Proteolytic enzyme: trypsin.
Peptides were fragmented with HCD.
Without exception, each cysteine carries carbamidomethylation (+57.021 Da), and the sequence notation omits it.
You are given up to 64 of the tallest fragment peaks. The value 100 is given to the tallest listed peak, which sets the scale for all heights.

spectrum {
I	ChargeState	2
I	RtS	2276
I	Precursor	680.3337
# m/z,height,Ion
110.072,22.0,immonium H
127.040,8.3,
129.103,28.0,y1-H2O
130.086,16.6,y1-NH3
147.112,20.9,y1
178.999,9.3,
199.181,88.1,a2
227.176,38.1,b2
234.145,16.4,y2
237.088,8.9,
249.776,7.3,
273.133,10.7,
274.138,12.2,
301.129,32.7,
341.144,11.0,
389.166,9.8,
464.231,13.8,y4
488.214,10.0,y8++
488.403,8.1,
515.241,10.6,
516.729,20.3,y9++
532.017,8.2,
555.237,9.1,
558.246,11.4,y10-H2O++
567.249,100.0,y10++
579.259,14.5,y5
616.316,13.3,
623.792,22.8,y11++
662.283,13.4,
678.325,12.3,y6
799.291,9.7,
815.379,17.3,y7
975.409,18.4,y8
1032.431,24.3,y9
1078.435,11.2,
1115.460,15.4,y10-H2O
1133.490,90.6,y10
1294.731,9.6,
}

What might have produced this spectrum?
- LITGCHVDETSK (confident, 99%)

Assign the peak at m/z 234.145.
Identity of m/z 234.145: y2 - the last 2 residues (SK), charge 1+.